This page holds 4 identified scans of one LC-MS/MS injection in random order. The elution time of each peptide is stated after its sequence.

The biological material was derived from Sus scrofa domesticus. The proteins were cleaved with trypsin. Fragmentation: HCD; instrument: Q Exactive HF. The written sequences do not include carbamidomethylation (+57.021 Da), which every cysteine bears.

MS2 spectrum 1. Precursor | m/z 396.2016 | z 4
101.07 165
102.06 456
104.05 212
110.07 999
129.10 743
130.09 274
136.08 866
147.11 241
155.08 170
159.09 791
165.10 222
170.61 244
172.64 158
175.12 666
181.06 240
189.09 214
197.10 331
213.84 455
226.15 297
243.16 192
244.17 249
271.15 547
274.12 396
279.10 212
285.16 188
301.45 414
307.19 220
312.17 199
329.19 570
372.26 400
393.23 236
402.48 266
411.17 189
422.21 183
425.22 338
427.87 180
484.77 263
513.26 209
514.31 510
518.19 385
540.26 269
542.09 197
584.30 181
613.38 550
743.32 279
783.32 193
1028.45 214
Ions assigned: y1 +K at 147.11, y2 +P at 244.17, y4 +NR at 514.31, y5 +V at 613.38, y5^2+ at 307.19, b3 +GRG at 271.15, b5 +PG at 425.22, b6 +D at 540.26, y1-18 at 129.10, y1-17 at 130.09, y2-18 at 226.15, y8-17^2+ at 513.26, b2-17 at 197.10, a3 at 243.16, immonium Q at 101.07, immonium W at 159.09
Leading candidate: GRGPGDQDWVNRPK (0.99)
RT: 41.6 min

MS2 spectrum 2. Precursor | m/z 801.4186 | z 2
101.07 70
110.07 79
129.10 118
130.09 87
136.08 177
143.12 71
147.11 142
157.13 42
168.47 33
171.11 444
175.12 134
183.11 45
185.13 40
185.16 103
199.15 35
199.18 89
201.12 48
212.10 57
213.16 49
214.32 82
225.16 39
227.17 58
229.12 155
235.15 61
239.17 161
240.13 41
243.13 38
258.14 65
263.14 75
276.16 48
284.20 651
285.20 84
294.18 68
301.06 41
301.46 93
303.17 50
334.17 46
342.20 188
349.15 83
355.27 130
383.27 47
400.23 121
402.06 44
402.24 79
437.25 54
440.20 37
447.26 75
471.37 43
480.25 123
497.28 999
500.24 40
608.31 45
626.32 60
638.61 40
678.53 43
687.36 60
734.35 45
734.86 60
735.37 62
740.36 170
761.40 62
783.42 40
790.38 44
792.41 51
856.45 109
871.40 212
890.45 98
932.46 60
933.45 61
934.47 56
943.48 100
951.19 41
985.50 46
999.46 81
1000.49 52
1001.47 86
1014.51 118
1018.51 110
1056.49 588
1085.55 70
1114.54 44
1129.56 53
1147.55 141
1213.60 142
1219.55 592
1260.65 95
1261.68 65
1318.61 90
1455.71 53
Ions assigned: y1 +K at 147.11, y2 +E at 276.16, y6 at 761.40, y7 +E at 890.45, y8 +Q at 1018.51, y9 +E at 1147.55, y10 +L at 1260.65, y11^2+ +I at 687.36, b2 +LD at 229.12, b3 +I at 342.20, b10 at 1213.60, b12 +LE at 1455.71, y1-18 at 129.10, y1-17 at 130.09, y2-18 at 258.14, y8-18 at 1000.49, y9-18 at 1129.56, a2 at 201.12, prec-18^2+ at 792.41, immonium Q at 101.07
Leading candidate: LDILEQERTDLEK (0.99)
Probable co-eluting peptide: VALVYGQMNEPPGAR [z=2] - b2 at 171.11, y1 at 175.12, b3 at 284.20, y3 at 303.17, b4 at 383.27, y4 at 400.23, y5 at 497.28, y6 at 626.32, y7 at 740.36, y8 at 871.40, y9 at 999.46, y10 at 1056.49, y11 at 1219.55, y12 at 1318.61
RT: 85.3 min

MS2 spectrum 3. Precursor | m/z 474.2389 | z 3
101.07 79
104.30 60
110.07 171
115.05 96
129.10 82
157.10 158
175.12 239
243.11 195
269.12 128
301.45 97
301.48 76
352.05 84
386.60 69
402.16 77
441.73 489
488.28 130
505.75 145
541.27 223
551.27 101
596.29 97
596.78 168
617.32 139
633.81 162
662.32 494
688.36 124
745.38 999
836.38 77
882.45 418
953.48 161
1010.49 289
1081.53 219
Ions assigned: y1 +R at 175.12, y4 +ALE at 488.28, y5 +E at 617.32, y6 +A at 688.36, y7 +G at 745.38, y8 +H at 882.45, y8^2+ at 441.73, y9 +A at 953.48, y10 +G at 1010.49, y10^2+ at 505.75, a1 at 101.07, immonium H at 110.07
Leading candidate: QGQPGAHGAEALER (0.90)
RT: 21.3 min

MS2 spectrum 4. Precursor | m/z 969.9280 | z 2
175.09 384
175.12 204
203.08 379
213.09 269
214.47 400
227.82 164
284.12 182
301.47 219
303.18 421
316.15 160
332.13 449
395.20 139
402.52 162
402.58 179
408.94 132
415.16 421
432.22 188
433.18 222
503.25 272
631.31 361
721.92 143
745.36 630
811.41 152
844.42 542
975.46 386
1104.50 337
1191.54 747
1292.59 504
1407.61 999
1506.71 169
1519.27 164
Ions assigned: y1 +R at 175.12, y2 +Q at 303.18, y3 +E at 432.22, y4 +A at 503.25, y6 +GA at 631.31, y7 +N at 745.36, y8 +V at 844.42, y9 +M at 975.46, y10 +E at 1104.50, y11 +S at 1191.54, y12 +T at 1292.59, y13 +D at 1407.61, b2 +MA at 203.08, b3 +E at 332.13, b4 +T at 433.18, b4-18 at 415.16, a2 at 175.09, internal TVD at 316.15
Leading candidate: MAETVDTSEMVNGAAEQR (0.99)
RT: 78.5 min